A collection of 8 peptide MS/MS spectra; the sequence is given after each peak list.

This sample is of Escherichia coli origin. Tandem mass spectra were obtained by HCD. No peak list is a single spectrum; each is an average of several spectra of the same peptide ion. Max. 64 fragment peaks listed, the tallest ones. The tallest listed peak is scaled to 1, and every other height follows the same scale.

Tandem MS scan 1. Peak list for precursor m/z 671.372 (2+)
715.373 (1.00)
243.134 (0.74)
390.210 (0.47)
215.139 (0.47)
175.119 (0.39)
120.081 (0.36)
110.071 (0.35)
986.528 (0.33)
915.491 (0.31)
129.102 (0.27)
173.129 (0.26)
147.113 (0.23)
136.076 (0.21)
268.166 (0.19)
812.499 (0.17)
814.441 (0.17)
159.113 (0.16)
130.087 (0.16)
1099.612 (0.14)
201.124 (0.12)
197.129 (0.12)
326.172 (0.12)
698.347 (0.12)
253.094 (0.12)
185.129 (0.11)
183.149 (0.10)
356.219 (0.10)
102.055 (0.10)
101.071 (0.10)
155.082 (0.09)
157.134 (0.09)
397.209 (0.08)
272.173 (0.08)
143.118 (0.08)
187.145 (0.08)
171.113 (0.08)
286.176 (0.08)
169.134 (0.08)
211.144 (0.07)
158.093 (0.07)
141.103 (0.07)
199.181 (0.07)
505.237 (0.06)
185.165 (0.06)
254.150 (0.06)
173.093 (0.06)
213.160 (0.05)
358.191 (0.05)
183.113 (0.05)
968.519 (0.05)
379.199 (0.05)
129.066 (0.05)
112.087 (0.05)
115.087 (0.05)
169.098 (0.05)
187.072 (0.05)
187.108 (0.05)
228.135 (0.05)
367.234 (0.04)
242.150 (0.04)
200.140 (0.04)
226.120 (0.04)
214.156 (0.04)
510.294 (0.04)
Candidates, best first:
#1 LEIATVPLDSGAR (confidence 99%)
Share of listed intensity explained: 66%
Backbone bonds with an ion: 8 of 12
Protein: Uncharacterized lipoprotein YeaY (yeaY, P0AA91)
Protein's organism: Escherichia coli
Order taken from the database: L1-E2, P7-L8, S10-A12
Peak labels:
715.373 → y7
243.134 → b2
390.210 → y4
215.139 → a2
175.119 → y1
986.528 → y10
915.491 → y9
173.129 → int TV-28
268.166 → int IAT-18
814.441 → y8
1099.612 → y11
201.124 → int TV
197.129 → int VP
326.172 → int PLD
698.347 → y7-17
185.129 → int IA
183.149 → int PL-28
356.219 → b3
102.055 → Imm-E
101.071 → int GA-28
155.082 → int AT-18
157.134 → int IA-28
286.176 → int IAT
169.134 → int VP-28
211.144 → int PL
158.093 → y1-17
505.237 → y5
173.093 → int AT
358.191 → y7(2+)
183.113 → int TV-18
968.519 → y10-18
129.066 → int GA
112.087 → Imm-R-17
510.294 → b5-18

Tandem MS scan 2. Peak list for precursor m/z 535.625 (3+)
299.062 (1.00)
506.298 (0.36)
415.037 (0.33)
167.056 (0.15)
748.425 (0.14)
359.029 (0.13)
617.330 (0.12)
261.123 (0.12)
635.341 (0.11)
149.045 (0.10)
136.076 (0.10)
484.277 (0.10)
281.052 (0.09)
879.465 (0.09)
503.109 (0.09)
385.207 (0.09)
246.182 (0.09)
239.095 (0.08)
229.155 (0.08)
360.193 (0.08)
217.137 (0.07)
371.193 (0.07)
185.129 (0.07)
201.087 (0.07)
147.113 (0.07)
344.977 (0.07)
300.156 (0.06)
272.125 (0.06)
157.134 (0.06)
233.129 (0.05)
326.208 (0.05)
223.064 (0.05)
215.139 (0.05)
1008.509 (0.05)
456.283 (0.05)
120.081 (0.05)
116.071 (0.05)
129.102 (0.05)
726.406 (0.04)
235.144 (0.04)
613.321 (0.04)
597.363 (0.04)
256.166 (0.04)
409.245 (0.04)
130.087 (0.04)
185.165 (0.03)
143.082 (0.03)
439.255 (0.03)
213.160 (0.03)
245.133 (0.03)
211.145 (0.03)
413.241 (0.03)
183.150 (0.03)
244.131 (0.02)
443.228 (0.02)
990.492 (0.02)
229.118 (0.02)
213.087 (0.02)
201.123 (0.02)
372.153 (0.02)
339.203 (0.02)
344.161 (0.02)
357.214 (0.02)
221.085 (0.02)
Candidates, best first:
#1 LAAEVLEMIEPYVK (confidence 99%)
Share of listed intensity explained: 41%
Backbone bonds with an ion: 12 of 13
Protein: Methionine aminopeptidase (map, P0AE18)
Protein's organism: Escherichia coli
Order taken from the database: L1-A2
Peak labels:
506.298 → y4
748.425 → y6
617.330 → y5-18
635.341 → y5
136.076 → Imm-Y
484.277 → b5
879.465 → y7
385.207 → b4
246.182 → y2
229.155 → y2-17
360.193 → int PYV
371.193 → int AAEV
185.129 → b2
147.113 → y1
300.156 → int AEV
272.125 → int AAE
157.134 → a2
1008.509 → y8
456.283 → a5
129.102 → y1-18
726.406 → b7
597.363 → b6
256.166 → b3
409.245 → y3
130.087 → y1-17
413.241 → int AEVL
990.492 → y8-18
357.214 → a4

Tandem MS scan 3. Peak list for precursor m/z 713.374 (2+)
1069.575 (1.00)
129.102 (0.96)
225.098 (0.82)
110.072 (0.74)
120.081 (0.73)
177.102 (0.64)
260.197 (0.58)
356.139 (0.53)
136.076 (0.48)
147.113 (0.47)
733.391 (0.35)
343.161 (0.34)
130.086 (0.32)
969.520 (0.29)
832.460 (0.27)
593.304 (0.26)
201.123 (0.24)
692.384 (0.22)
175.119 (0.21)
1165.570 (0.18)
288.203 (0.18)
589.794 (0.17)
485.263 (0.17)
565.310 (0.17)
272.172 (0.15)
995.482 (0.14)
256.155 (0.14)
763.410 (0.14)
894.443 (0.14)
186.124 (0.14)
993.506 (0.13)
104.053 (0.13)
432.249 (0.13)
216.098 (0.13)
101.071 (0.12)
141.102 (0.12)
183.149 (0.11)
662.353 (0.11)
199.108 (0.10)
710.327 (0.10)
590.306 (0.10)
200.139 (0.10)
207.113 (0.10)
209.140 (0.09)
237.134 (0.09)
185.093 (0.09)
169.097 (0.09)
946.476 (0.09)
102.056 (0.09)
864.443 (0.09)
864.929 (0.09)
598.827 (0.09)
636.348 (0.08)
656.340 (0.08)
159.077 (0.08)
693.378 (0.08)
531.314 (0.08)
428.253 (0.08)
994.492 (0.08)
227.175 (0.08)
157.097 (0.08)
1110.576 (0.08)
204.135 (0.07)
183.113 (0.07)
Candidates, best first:
#1 LDN[Deamidated]LHVAMVGDLK (confidence 99%)
Share of listed intensity explained: 34%
Backbone bonds with an ion: 8 of 12
Protein: Aspartate carbamoyltransferase catalytic subunit (pyrB, P0A786)
Protein's organism: Escherichia coli
Order taken from the database: L1-L4, G10-D11
Peak labels:
129.102 → y1-18
110.072 → Imm-H
260.197 → y2
147.113 → y1
733.391 → y7
130.086 → y1-17
969.520 → y9
832.460 → y8
201.123 → a2
485.263 → y9(2+)
104.053 → Imm-M
432.249 → y4
662.353 → y6
531.314 → y5

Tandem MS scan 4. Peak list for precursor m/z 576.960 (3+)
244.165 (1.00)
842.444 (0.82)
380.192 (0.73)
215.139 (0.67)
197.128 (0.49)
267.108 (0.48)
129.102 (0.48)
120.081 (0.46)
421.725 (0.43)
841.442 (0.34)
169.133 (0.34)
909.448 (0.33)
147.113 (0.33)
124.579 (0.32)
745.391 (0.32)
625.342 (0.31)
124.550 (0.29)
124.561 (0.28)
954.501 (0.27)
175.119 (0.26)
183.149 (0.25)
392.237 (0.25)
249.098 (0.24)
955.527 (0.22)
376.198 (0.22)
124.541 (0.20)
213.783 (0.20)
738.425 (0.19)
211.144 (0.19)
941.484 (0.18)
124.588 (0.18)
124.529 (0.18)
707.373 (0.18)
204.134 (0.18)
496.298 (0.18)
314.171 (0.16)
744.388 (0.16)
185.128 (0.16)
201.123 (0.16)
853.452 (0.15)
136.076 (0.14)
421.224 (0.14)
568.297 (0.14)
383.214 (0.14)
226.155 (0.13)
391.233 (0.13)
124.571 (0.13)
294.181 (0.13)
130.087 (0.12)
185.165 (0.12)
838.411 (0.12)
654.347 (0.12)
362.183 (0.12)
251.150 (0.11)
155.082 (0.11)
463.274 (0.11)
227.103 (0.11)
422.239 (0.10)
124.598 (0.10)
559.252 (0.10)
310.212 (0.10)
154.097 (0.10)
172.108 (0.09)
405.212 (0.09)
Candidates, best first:
#1 LGGYQGQATDIEIHAR (confidence 90%)
Share of listed intensity explained: 12%
Backbone bonds with an ion: 7 of 15
Protein: ATP-dependent Clp protease proteolytic subunit (clpP, P0A6G7)
Protein's organism: Escherichia coli
Order taken from the database: L1-A8, H14-A15
Peak labels:
625.342 → y5
954.501 → y8
175.119 → y1
738.425 → y6
496.298 → y4
853.452 → y7
136.076 → Imm-Y
568.297 → y10-18(2+)
383.214 → y3
559.252 → b6-17

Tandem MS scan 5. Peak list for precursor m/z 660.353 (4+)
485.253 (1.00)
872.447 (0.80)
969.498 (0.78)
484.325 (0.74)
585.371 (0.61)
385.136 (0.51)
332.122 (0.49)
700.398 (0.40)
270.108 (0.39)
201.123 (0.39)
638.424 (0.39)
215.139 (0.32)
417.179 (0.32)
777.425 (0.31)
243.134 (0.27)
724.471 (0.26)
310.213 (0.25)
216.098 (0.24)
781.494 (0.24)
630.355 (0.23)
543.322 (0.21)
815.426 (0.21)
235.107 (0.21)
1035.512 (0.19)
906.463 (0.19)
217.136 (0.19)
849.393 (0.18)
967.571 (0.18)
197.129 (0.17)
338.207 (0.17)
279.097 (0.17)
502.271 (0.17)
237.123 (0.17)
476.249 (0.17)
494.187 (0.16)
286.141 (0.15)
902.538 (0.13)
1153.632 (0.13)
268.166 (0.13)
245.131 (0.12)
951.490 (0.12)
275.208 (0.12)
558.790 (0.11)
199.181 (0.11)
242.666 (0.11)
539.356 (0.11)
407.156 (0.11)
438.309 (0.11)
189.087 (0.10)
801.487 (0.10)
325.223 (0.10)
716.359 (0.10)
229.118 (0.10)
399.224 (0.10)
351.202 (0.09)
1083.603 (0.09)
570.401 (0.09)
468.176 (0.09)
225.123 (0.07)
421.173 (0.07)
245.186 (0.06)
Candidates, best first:
#1 KPVLTVYTYDSFAADWGPGPVVKK (confidence 90%)
Share of listed intensity explained: 14%
Backbone bonds with an ion: 12 of 23
Protein: Thiamine-binding periplasmic protein (thiB, P31550)
Protein's organism: Escherichia coli
Order taken from the database: K1-V3, Y9-A13, A14-D15, P18-G19, P20-V22
Peak labels:
638.424 → b6
724.471 → y7
781.494 → y8
967.571 → y9
902.538 → b8
1153.632 → y11
275.208 → y2
539.356 → b5
438.309 → b4
801.487 → b7
325.223 → b3
570.401 → y5

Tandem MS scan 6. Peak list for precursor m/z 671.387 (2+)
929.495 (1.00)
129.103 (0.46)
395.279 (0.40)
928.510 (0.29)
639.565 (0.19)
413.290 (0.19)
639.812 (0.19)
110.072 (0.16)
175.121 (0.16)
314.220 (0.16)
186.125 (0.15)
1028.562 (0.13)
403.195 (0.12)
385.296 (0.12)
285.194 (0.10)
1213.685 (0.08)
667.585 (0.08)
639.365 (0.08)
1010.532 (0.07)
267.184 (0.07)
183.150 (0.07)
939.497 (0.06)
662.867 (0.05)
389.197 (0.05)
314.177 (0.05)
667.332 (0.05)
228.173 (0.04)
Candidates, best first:
#1 KGKVPMN[Deamidated]IVAQR (confidence 90%)
Share of listed intensity explained: 56%
Backbone bonds with an ion: 5 of 11
Protein: Trigger factor (tig, P0A850)
Protein's organism: Escherichia coli
Order taken from the database: P5-Q11
Peak labels:
929.495 → y8
395.279 → b4-18
413.290 → b4
175.121 → y1
314.220 → b3
186.125 → b2
1028.562 → y9
385.296 → a4
285.194 → int GKV
1213.685 → y11
228.173 → int KV

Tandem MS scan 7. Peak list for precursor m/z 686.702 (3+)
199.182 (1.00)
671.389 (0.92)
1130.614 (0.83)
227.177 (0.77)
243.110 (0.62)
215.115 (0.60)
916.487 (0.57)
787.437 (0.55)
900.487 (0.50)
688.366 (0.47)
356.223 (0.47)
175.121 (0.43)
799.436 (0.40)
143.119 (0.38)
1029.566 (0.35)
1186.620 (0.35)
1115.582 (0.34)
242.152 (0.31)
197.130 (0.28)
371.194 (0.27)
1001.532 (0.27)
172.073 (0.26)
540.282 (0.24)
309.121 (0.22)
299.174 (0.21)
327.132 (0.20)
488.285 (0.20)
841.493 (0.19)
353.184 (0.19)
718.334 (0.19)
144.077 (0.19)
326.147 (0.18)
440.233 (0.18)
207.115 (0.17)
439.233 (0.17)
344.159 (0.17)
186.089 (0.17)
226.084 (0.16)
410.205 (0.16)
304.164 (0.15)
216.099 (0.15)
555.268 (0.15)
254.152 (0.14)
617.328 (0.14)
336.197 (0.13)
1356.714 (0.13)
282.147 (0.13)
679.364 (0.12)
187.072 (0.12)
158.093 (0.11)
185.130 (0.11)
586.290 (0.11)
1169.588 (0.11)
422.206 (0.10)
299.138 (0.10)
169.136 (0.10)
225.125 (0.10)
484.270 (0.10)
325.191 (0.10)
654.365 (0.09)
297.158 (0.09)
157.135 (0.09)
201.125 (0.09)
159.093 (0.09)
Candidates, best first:
#1 LLGELTGAAC[Carbamidomethyl]ATLVAEIAER (confidence 90%)
Share of listed intensity explained: 25%
Backbone bonds with an ion: 7 of 19
Protein: Transcription-repair-coupling factor (mfd, P30958)
Protein's organism: Escherichia coli
Order taken from the database: G3-L13, I17-A18
Peak labels:
199.182 → a2
227.177 → b2
787.437 → y7
688.366 → y6
175.121 → y1
1029.566 → prec(2+)
488.285 → y4
304.164 → y2
617.328 → y5
1356.714 → y13-18
158.093 → y1-17

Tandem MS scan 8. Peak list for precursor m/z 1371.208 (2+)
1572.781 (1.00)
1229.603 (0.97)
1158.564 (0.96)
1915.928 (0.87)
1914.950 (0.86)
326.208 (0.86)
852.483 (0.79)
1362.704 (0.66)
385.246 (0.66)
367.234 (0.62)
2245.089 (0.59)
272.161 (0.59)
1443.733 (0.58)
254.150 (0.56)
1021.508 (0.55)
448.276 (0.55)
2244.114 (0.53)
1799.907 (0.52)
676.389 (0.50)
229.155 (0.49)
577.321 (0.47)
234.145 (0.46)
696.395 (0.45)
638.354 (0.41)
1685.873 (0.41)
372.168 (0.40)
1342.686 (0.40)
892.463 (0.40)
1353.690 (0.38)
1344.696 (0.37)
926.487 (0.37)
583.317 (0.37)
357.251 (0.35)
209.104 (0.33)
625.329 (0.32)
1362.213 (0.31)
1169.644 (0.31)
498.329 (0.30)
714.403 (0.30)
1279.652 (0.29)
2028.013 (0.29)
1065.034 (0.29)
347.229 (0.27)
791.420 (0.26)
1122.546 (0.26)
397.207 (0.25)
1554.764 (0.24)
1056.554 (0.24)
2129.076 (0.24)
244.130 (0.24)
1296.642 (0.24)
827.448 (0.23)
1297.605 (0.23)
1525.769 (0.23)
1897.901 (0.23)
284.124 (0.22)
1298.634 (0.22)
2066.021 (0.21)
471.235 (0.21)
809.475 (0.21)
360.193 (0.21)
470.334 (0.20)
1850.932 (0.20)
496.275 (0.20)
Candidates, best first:
#1 LASLIDTIDNIETLAHETDVETLSK (confidence 99%)
Share of listed intensity explained: 60%
Backbone bonds with an ion: 20 of 24
Order taken from the database: L1-S3, I8-D9, S24-K25
Peak labels:
1572.781 → y14
1229.603 → y11
1158.564 → y10
1362.704 → prec-17(2+)
385.246 → b4
367.234 → b4-18
272.161 → b3
1443.733 → y13
254.150 → b3-18
1021.508 → y9
448.276 → y4
1799.907 → y16
676.389 → y6
577.321 → y5
234.145 → y2
696.395 → b7-18
1685.873 → y15
1342.686 → y12
892.463 → y8
357.251 → a4
209.104 → int AH
1362.213 → prec-18(2+)
1169.644 → b11
498.329 → b5
714.403 → b7
2028.013 → y18
1065.034 → y19(2+)
347.229 → y3
791.420 → y7
1122.546 → y20(2+)
1554.764 → y14-18
1056.554 → b10
2129.076 → y19
1897.901 → y17-17
2066.021 → b19
809.475 → b8-18
470.334 → a5